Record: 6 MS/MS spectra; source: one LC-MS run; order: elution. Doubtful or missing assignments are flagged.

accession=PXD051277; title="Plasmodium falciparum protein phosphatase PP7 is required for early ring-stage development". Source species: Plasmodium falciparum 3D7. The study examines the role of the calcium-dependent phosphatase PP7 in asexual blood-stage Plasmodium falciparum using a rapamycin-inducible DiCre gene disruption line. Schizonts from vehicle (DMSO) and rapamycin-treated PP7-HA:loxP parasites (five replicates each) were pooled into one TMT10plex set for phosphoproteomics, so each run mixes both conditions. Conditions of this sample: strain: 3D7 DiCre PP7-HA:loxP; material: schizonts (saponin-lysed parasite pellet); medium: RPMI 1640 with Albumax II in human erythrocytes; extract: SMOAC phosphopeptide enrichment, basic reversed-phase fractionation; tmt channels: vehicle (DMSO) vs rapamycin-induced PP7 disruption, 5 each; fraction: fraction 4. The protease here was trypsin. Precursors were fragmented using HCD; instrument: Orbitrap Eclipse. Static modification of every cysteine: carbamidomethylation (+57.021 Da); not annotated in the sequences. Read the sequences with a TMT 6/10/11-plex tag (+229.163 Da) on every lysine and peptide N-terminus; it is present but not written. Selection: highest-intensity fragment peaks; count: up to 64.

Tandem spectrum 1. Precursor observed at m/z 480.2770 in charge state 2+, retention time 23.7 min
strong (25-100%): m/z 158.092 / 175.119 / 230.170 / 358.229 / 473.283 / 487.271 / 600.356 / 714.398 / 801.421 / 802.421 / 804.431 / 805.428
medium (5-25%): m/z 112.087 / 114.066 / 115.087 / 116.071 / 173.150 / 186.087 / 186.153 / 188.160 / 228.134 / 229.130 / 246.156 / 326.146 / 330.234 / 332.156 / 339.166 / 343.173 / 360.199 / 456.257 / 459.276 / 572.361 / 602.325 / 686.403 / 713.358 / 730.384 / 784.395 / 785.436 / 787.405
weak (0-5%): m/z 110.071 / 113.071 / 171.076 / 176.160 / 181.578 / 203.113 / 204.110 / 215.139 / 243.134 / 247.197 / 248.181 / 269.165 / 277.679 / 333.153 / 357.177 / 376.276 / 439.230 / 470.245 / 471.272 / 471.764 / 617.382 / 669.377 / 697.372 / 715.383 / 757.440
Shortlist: unknown

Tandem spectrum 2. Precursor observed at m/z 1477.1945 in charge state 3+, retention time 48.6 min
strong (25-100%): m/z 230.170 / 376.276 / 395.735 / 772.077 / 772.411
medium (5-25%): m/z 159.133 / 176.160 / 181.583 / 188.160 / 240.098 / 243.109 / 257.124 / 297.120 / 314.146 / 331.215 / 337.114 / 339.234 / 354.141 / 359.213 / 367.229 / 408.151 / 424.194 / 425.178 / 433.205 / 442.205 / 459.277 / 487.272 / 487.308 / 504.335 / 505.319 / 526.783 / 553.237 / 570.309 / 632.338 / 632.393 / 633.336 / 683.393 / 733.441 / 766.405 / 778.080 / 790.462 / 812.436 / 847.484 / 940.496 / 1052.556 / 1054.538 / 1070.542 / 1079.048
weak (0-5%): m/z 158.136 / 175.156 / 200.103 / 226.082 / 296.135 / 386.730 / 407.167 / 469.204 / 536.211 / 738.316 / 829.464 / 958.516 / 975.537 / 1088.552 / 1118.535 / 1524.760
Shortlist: no reliable match

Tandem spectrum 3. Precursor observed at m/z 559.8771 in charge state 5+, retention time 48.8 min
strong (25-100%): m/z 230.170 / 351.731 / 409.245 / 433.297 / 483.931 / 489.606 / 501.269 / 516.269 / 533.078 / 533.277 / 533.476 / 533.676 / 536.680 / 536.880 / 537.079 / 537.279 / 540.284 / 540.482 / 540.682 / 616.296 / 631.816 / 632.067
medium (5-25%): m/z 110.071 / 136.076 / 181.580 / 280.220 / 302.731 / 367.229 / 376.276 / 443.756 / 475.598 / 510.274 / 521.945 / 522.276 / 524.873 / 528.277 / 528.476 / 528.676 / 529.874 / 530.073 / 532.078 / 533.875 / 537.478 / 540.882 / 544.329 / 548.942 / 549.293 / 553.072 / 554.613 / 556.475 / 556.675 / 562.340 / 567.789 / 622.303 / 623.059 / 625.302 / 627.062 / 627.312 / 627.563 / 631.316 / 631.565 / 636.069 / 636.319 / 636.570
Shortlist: unassigned

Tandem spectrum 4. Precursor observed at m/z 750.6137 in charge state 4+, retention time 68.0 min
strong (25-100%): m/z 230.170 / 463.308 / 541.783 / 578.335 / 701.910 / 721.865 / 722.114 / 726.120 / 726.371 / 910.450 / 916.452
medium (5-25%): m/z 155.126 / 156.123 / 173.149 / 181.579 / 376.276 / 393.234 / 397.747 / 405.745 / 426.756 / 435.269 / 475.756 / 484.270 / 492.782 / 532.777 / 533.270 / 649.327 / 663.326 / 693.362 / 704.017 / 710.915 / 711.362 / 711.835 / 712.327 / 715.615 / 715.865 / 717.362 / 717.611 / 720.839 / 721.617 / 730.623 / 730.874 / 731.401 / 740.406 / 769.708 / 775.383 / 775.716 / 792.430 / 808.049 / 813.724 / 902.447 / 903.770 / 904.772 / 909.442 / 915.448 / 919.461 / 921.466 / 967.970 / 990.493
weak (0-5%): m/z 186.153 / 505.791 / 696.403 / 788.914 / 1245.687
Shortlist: no reliable match

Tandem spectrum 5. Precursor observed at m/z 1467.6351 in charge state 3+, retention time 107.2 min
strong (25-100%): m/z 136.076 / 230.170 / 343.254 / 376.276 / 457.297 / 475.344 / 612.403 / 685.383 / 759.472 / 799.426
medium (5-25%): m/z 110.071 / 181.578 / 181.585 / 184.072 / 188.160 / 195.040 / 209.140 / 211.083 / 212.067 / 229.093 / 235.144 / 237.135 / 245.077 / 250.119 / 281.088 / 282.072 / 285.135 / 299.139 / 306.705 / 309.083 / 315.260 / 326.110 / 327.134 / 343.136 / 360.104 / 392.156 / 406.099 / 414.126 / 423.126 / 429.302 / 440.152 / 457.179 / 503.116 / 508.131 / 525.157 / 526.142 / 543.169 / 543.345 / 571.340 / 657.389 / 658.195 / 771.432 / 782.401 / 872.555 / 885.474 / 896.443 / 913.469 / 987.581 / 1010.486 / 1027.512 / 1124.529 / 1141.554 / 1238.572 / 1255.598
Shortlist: no confident match

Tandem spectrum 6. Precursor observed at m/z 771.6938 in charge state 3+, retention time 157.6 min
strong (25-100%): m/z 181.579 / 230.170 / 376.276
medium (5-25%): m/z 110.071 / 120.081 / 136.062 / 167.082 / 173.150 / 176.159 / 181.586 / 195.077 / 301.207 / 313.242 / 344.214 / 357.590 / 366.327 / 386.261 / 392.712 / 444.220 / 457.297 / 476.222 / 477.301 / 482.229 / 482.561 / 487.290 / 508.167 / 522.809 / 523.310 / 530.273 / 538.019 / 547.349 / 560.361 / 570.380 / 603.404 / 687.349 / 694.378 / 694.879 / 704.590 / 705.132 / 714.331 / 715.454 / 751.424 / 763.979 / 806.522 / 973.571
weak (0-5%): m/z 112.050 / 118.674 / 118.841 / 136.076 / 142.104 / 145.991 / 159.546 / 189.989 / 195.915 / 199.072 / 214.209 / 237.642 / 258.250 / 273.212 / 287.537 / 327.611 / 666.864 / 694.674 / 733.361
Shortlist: unknown